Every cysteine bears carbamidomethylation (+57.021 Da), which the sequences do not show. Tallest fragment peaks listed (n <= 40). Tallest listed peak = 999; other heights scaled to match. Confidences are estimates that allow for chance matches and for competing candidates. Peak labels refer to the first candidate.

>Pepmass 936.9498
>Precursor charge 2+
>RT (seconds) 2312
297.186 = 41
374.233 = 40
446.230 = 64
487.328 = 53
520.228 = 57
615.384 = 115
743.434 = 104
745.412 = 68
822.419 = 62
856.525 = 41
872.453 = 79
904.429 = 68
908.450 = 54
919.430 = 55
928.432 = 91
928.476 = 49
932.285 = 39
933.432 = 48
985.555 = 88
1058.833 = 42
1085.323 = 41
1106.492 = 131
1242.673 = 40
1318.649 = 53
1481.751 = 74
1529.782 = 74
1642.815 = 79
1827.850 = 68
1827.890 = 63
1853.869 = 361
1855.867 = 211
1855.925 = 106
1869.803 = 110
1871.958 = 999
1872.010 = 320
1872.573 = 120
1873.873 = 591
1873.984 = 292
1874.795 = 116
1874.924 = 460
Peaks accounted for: y4 at 487.328; y5 +Q at 615.384; y6 +Q at 743.434; y7 +L at 856.525; y11 at 1242.673; y14 +GQ(deam)T at 1529.782; y15++ +N at 822.419; prec-NH3++ at 928.432
Plausible peptides:
  NDNGQ(deam)TEQ(deam)GALQQLNIK 45%
  NDN(deam)GQTEQ(deam)GALQQLNIK 20%
The fragments leave the site open.

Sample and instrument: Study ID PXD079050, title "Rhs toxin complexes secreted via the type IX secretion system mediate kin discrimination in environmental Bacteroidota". Species of origin: Chryseobacterium nematophagum. Conditions of this sample: material: culture supernatant (secreted proteins); genotype: wild type; time: overnight culture; extract: TCA precipitation. The digesting enzyme was trypsin. Instrument for these spectra: timsTOF HT.